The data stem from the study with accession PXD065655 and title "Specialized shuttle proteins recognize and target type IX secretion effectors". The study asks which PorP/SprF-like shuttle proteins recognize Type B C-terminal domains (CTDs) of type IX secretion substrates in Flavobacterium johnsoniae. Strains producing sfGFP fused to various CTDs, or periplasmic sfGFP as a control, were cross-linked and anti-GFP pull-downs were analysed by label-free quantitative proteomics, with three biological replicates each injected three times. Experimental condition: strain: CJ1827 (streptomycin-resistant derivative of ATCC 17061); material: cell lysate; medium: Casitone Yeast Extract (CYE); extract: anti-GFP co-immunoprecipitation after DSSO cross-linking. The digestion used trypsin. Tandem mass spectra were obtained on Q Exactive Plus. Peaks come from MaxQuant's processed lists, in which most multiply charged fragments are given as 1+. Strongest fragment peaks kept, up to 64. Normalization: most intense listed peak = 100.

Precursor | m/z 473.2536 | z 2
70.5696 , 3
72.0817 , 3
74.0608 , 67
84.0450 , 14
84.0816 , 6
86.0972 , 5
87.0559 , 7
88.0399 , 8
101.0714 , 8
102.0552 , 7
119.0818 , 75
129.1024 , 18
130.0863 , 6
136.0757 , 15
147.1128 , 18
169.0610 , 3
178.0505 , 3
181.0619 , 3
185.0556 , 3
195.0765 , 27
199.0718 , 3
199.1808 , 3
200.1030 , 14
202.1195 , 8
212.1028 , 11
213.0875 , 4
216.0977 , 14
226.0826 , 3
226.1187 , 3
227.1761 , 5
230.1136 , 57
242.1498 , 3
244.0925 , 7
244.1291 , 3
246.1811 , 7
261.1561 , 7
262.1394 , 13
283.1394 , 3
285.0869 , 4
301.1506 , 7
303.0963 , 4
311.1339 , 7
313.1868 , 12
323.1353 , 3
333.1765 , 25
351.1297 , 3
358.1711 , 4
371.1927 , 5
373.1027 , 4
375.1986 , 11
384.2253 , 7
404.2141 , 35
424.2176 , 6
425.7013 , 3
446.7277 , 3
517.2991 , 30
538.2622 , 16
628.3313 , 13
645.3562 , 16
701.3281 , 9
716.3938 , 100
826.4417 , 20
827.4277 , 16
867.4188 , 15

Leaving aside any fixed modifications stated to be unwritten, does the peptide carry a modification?
No modifications to list.

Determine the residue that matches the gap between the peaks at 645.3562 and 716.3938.
Between the peaks lies a gap of 71.0376, matching alanine (A), for which the residue mass is 71.0371.

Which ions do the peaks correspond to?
{"y1+": 147.1128, "y2+": 262.1394, "y3+": 333.1765, "y4+": 404.2141, "y5+": 517.2991, "y6+": 645.3562, "y7+": 716.3938, "b2+": 230.1136, "b3+": 301.1506, "y1-H2O+": 129.1024, "y1-NH3+": 130.0863, "y2-H2O+": 244.1291, "y6-NH3+": 628.3313, "y8-H2O+": 826.4417, "y8-NH3+": 827.4277, "b2-H2O+": 212.1028, "b2-NH3+": 213.0875, "b3-H2O+": 283.1394, "a1+": 74.0608, "a2+": 202.1195, "QA internal": 200.1030, "QL internal": 242.1498, "AQL internal": 313.1868, "LAAD internal": 371.1927, "AQLA internal": 384.2253, "immonium Q-NH3": 84.0450, "immonium K-NH3": 84.0816, "immonium L/I": 86.0972, "immonium D": 88.0399, "immonium Q": 101.0714}

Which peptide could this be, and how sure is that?
TQAQLAADK 0.99

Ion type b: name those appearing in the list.
b2 and b3.